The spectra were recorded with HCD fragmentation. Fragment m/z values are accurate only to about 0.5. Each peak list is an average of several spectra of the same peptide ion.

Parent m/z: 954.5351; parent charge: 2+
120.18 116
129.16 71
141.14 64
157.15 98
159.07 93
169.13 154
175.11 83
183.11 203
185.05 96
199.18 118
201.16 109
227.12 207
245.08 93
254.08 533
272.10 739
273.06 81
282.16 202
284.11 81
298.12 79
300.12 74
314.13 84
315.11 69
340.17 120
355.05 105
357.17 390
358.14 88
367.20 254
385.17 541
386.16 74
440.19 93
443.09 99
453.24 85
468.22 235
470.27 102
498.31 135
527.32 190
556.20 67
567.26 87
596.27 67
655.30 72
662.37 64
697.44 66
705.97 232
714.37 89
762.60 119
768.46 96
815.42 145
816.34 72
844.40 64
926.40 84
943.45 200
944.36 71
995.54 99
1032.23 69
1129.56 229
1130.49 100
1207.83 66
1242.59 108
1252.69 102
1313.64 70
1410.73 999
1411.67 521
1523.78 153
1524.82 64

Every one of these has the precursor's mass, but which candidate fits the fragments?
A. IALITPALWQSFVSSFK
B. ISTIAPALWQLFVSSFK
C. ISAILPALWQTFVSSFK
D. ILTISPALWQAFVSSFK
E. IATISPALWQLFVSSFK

C (ISAILPALWQTFVSSFK).

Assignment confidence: 99%
Fragment ions:
- 1410.73: y12
- 272.10: b3
- 385.17: b4
- 254.08: b3-H2O
- 1411.67: y12 13C
- 357.17: a4
- 367.20: b4-H2O
- 468.22: y4
- 705.97: y12^2
- 1129.56: y9
- 183.11: b2-H2O
- 943.45: y8
- 1523.78: y13
- 815.42: y7
- 498.31: b5
- 762.60: y13^2
- 120.18: immonium F
- 201.16: b2
- 1242.59: y10
- 470.27: a5
- 1130.49: y9 13C
- 159.07: immonium W
- 714.37: y6
- 567.26: y5
- 926.40: y8-NH3
- 386.16: b4 13C
- 816.34: y7 13C
- 129.16: y1-H2O
- 944.36: y8 13C
- 1313.64: y11
- 556.20: y9-H2O^2
- 1524.82: y13 13C